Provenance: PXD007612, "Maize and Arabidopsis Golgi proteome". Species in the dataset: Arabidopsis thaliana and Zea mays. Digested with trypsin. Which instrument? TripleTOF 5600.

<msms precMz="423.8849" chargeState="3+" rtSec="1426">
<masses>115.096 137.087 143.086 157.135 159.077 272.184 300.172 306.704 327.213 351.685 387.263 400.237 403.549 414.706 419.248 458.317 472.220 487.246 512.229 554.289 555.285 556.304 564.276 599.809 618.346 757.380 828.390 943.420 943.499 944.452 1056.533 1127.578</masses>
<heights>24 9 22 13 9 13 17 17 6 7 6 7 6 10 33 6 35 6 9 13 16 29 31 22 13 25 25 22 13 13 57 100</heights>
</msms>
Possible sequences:
1. AAAIDASNHFPR | 99%
PTMs: none | Calculated monoisotopic mass: 1268.6262 Da | Matched intensity: 72% | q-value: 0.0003
Matched peaks: [(272.184, "y2"), (419.248, "y3"), (556.304, "y4"), (757.380, "y6"), (828.390, "y7"), (414.706, "y7^2"), (943.420, "y8"), (472.220, "y8^2"), (1056.533, "y9"), (1127.578, "y10"), (564.276, "y10^2"), (599.809, "y11^2"), (143.086, "b2"), (327.213, "b4"), (555.285, "y10-18^2"), (159.077, "int. AS")]